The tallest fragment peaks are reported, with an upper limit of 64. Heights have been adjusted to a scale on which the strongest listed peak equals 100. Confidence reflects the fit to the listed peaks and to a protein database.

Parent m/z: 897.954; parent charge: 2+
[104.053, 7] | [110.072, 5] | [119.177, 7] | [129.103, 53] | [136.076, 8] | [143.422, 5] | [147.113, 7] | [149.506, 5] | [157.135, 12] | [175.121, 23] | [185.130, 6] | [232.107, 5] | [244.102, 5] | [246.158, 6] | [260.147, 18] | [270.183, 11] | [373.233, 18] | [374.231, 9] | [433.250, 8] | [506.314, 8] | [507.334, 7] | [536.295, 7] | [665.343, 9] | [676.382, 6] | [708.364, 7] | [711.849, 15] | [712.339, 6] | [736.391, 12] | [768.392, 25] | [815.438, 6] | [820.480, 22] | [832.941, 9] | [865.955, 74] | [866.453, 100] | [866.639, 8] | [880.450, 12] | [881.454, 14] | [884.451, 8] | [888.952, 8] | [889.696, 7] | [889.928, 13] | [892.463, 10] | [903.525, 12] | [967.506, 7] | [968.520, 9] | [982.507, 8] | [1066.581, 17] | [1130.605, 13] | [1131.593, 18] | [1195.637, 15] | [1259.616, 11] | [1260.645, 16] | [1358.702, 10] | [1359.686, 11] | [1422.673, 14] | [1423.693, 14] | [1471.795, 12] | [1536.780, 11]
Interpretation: MKLYEYM[+15.9949]GKELFAR 99%
Formula: C82H127N19O22S2; Calculated monoisotopic mass: 1793.8844 Da; Protein match: Succinate--CoA ligase [ADP-forming] subunit beta (sucC, A0A1M6BK30); Observed mass: 1793.893 Da; Stretches of unproven order: M1-K2, G8-E10, L11-F12
Marked peaks:
ion	m/z
y1	175.12
y2	246.16
y4	506.31
y7	820.48
y8	967.51
y10	1259.62
y11	1422.67
y11(2+)	711.85
y12(2+)	768.39
b2	260.15
b3	373.23
b4	536.30
b5	665.34
y9-CH4SO	1066.58
y12-CH4SO(2+)	736.39
prec-CH4SO(2+)	865.96
prec-H2O(2+)	888.95
Imm-M	104.05
Imm-Y	136.08
prec-CH4SO(2+) 13C	866.45

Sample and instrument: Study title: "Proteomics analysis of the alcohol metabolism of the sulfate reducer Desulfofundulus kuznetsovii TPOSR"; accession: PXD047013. In terms of species, the sample is from Desulfofundulus sp. TPOSR. Recorded for this sample: strain: TPOSR (DSM 110707); genome: GCF_011393055.1; material: cells; treatment: lactate (20 mM) as electron donor; time: mid-exponential phase. Proteins were cut into peptides with trypsin. Instrument: Orbitrap Exploris 480, HCD.